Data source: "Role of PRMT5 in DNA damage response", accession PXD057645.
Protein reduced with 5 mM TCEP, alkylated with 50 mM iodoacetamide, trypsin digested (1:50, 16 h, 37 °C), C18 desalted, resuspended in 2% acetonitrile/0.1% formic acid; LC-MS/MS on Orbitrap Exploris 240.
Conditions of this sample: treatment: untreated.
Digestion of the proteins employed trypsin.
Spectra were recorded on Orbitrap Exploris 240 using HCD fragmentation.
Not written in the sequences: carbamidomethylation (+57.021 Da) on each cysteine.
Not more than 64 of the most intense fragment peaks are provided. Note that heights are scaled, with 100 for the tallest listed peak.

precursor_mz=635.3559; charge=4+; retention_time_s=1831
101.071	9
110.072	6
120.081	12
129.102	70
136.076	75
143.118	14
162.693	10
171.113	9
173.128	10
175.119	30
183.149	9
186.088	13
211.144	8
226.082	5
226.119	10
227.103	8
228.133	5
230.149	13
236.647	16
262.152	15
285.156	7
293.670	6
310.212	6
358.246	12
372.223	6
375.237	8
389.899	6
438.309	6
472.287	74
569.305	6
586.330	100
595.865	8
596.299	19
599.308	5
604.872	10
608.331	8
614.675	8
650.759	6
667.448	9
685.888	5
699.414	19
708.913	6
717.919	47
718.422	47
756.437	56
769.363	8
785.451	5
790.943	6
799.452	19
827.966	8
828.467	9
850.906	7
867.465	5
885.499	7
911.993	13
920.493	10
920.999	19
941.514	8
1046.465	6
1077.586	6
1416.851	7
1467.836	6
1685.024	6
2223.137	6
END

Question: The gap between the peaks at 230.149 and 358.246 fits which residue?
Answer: The observed gap, 128.097, agrees with the residue mass of lysine (K), 128.095.

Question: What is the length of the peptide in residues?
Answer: 23 residues.

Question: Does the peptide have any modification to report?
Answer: Modifications to report: none.

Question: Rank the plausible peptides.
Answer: {"KTKPIVKPQTSPEYGQGINPISR": 0.99}

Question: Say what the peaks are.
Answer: {"imm Q": 101.071, "imm Y": 136.076, "b3-NH3(2+)": 171.113, "y1": 175.119, "PI-CO internal": 183.149, "GQ internal": 186.088, "PI internal": 211.144, "PQ internal": 226.119, "PE internal": 227.103, "y4-NH3(2+)": 228.133, "b2": 230.149, "y4(2+)": 236.647, "y2": 262.152, "y5-NH3(2+)": 285.156, "y5(2+)": 293.670, "PIV internal": 310.212, "b3": 358.246, "y3": 375.237, "KPIV internal": 438.309, "y4": 472.287, "y5-NH3": 569.305, "y5": 586.330, "b11-H2O(2+)": 595.865, "b11(2+)": 604.872, "b6": 667.448, "y6": 699.414, "b13-H2O(2+)": 708.913, "b13(2+)": 717.919, "b13(2+)+i": 718.422, "y7": 756.437, "b14-NH3(2+)": 790.943, "b14(2+)": 799.452, "b15(2+)": 827.966, "b15(2+)+i": 828.467, "y8-NH3": 867.465, "b17-NH3(2+)": 911.993, "b17(2+)": 920.493, "b17(2+)+i": 920.999, "y9": 941.514}

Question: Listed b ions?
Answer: b2, b3, b6, b11, b13, b14, b15 and b17.

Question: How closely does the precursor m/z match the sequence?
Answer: The theoretical value, m/z 635.3564, yields a relative error of -0.8 ppm.